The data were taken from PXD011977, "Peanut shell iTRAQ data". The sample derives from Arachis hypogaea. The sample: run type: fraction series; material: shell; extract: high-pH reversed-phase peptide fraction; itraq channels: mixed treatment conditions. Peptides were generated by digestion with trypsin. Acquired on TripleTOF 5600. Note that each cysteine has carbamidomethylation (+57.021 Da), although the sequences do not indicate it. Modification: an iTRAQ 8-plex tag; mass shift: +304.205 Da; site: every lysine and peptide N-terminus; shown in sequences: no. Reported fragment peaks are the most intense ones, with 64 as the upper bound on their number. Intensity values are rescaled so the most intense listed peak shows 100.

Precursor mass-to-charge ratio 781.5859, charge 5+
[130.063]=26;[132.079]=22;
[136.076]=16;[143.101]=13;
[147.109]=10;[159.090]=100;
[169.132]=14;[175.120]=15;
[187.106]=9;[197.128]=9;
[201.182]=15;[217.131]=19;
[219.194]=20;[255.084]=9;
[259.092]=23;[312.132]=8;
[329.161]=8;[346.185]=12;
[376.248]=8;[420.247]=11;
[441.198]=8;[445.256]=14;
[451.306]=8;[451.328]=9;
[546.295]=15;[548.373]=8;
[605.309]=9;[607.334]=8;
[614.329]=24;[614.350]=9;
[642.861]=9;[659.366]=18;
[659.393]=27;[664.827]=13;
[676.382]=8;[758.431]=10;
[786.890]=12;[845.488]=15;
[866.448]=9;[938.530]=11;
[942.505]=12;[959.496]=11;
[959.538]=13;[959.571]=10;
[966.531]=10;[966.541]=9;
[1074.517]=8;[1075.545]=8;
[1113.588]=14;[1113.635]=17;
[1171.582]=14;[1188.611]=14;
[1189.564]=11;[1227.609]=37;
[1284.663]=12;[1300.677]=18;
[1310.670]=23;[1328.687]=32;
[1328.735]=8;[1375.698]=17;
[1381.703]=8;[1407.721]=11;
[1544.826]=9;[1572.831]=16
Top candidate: YRPSSAFNTPFWTTNSGNPVWNN(deam)NSVLTVGNR via the M+1 peak
Match probability: 50%
Lower-ranked matches: YRPSSAFNTPFWTTN(deam)SGNPVWNN(deam)NSVLTVGNR (15%); YRPSSAFNTPFWTTNSGN(deam)PVWNN(deam)NSVLTVGNR (10%); YRPSSAFNTPFWTTNSGNPVWN(deam)NNSVLTVGNR via the M+1 peak (5%)
Marked peaks for the first candidate: 136.076 -> imm(Y) | 159.090 -> imm(W) | 175.120 -> y1 | 197.128 -> internal PV | 329.161 -> y3-17 | 346.185 -> y3 | 445.256 -> y4 | 546.295 -> y5 | 605.309 -> b8-18(2+) | 614.329 -> b8(2+) | 659.393 -> y6 | 845.488 -> y8 | 942.505 -> y9-17 | 959.538 -> y9 | 966.531 -> b6 | 1113.588 -> b7 | 1171.582 -> y11-17 | 1188.611 -> y11 | 1310.670 -> b9-18 | 1328.687 -> b9 | 1407.721 -> b10-18 | 1544.826 -> a11 | 1572.831 -> b11